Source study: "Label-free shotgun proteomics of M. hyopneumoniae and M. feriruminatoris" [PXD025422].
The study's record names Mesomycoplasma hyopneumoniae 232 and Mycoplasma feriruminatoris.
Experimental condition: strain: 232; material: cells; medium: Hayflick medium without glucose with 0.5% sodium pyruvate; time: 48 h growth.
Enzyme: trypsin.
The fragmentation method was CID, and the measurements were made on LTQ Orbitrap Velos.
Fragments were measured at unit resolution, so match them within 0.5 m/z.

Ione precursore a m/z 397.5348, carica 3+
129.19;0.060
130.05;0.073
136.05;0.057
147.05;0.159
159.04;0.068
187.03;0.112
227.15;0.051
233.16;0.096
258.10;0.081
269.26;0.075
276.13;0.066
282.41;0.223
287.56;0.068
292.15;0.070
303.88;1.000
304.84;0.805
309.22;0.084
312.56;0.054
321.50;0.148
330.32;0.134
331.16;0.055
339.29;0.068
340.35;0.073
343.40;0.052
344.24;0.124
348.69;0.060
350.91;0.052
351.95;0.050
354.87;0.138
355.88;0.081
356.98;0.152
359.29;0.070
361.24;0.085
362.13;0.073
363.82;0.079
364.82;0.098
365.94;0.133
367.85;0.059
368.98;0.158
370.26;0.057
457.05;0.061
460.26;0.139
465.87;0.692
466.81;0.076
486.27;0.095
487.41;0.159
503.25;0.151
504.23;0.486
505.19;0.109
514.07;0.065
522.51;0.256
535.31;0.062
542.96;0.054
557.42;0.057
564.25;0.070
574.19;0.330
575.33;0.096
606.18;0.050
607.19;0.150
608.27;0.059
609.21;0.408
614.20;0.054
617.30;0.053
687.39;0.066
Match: KSDENLEVEK (0.99)
Molecular formula: C49H83N13O21 | Monoisotopic mass: 1189.5826 Da | Precursor error: -0.1 ppm | Explained intensity: 21% | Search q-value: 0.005 | Observed mass: 1189.583 Da
Labelled peaks: 147.05 (y1+), 276.13 (y2+), 504.23 (y4+), 617.30 (y5+), 309.22 (y5++), 460.26 (b4+), 574.19 (b5+), 687.39 (b6+), 344.24 (b6++), 258.10 (y2-H2O+), 486.27 (y4-H2O+), 505.19 (y4+ 13C), 575.33 (b5+ 13C)